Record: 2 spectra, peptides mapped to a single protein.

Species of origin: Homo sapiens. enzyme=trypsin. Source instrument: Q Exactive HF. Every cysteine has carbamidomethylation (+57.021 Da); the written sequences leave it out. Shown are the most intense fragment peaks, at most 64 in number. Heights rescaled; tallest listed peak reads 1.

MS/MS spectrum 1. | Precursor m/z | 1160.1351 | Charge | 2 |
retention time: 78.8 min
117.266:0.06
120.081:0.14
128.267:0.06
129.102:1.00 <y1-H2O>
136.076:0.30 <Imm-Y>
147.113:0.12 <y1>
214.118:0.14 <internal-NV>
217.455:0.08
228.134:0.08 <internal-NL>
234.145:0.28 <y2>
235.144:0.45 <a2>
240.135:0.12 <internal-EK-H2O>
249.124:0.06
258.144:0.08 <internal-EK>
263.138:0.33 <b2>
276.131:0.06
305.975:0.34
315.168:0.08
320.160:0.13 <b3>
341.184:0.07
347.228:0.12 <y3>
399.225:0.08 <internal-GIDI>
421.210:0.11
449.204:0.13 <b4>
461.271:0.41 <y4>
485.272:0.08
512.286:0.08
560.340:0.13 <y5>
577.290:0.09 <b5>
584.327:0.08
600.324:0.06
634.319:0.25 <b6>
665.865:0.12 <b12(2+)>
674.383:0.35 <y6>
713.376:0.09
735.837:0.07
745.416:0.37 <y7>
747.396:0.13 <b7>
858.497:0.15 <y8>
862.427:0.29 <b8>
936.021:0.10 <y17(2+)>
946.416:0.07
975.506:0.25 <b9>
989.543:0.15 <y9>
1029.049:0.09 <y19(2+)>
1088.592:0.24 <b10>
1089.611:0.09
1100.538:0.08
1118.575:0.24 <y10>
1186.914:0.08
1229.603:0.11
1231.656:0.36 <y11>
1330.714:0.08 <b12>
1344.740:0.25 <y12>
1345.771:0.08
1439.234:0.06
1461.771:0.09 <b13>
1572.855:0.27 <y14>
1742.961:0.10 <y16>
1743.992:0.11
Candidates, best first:
#1 YVGEKGIDIIIEMLANVNLSK	99%

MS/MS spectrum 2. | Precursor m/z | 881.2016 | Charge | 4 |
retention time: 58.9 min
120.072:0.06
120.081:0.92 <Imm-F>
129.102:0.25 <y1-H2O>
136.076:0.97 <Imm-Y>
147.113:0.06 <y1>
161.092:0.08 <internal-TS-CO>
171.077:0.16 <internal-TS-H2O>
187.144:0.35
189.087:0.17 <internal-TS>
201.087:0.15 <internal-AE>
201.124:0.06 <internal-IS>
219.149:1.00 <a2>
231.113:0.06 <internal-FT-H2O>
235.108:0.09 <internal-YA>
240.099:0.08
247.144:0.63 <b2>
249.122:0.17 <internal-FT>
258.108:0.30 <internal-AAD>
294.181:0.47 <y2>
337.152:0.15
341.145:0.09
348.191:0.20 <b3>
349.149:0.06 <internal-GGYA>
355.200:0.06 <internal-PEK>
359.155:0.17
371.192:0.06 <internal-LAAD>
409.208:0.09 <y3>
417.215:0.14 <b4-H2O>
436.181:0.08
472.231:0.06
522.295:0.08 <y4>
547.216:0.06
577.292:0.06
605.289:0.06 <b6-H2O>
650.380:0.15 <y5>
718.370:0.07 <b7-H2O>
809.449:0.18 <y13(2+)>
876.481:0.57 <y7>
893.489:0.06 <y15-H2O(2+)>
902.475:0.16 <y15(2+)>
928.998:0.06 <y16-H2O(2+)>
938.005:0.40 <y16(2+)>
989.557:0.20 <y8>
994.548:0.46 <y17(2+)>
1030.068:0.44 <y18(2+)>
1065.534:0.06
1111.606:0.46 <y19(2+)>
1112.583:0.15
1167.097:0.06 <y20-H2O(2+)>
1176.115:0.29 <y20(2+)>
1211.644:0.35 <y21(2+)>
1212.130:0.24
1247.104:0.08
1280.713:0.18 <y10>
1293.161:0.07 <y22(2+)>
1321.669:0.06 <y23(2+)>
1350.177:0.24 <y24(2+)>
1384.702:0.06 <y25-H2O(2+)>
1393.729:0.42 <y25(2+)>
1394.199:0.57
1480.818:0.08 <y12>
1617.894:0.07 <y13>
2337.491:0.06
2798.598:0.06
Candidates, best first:
#1 VFTSSTISGGYAEYALAADHTVYKLPEKLDFK	99%

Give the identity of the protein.
Quinone oxidoreductase (CRYZ, Q08257).

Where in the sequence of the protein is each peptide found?
VFTSSTISGGYAEYALAADHTVYKLPEKLDFK (93-124), YVGEKGIDIIIEMLANVNLSK (212-232).

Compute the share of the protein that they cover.
The peptides cover 53 of the 329 residues, i.e. 16%.